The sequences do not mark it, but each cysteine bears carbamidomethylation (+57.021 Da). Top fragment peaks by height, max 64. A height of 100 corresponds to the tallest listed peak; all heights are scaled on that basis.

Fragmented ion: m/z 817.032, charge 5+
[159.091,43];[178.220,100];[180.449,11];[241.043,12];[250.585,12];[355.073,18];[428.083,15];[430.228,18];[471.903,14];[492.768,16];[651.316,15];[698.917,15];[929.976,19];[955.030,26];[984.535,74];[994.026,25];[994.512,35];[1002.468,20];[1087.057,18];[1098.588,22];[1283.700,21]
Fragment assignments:
159.091	Imm-W
430.228	y4
492.768	y9++
929.976	b15++
955.030	y17++
984.535	y9
994.026	b16++
1087.057	b17++
1283.700	y11
Peptide: K(gg)NTPFLYDLVMTHALQWPSLTVQWLPEVTKPEGK, 60%
Measured neutral mass: 4080.124 Da

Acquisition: Sample species: Homo sapiens. Sample conditions: strain: HEK293T; material: cells; genotype: mysterin RING finger and RZ finger mutant (H4014N/H4509A) overexpression; extract: K-ε-GG ubiquitin remnant peptide enrichment. Digestion enzyme: trypsin. Mass spectrometer Orbitrap Fusion Lumos, fragmentation HCD.